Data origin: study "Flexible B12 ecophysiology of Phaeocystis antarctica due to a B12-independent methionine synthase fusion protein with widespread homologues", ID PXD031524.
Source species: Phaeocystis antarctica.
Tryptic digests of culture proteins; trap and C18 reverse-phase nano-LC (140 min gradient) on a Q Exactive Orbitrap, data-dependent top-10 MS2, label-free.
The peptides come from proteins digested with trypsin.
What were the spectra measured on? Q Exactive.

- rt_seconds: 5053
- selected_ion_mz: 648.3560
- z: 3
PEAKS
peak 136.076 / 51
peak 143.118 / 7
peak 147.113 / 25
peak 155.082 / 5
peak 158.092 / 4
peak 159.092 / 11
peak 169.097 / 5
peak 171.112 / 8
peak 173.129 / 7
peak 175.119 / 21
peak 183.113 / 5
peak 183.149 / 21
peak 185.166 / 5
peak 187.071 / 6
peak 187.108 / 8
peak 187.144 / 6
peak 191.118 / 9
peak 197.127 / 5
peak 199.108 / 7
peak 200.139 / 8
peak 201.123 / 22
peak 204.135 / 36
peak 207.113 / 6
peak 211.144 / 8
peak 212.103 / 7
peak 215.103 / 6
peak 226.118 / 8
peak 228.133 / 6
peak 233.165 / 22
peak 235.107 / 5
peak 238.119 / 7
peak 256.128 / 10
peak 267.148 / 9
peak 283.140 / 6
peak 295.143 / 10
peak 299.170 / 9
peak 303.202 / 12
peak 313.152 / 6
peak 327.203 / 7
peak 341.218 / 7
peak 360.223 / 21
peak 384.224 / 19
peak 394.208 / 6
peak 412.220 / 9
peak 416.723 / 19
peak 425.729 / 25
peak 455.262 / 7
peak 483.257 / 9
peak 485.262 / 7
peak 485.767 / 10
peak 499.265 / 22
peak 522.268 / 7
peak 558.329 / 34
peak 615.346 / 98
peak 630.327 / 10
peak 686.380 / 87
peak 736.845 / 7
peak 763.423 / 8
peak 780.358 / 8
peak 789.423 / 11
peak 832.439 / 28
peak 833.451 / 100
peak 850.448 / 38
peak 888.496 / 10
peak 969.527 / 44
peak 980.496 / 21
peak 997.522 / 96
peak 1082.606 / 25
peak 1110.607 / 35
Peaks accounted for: 147.113 y1 +K; 204.135 y2 +G; 303.202 y3 +V; 360.223 y4 +G; 558.329 y6 +PT; 615.346 y7 +G; 686.380 y8 +A; 833.451 y9 +F; 212.103 b2 +NP; 763.423 b7; 850.448 b8 +S; 425.729 b8++; 997.522 b9 +F; 499.265 b9++; 1110.607 b10 +I; 187.108 y2-NH3; 299.170 y7-H2O++; 832.439 b8-H2O; 416.723 b8-H2O++; 980.496 b9-NH3; 969.527 a9; 1082.606 a10; 155.082 internal GP; 171.112 internal PT-CO; 183.149 internal PI-CO; 199.108 internal PT; 207.113 internal SF-CO; 211.144 internal PI; 226.118 internal AGP; 235.107 internal SF; 238.119 internal GPT-H2O; 256.128 internal GPT; 313.152 internal GPTG; 412.220 internal PTGVG
Best match: NPNRPIASFIFAGPTGVGK
Confidence: 0.99
Next best: none in contention
Molecular formula: C89H139N25O24
Monoisotopic mass: 1942.0425 Da
Error: +1.9 ppm
Backbone bonds with an ion: 12 of 18
Source protein: Clp protease ATP binding subunit (clpC, G9FI96)
Species: Phaeocystis antarctica
Measured neutral mass: 1942.046 Da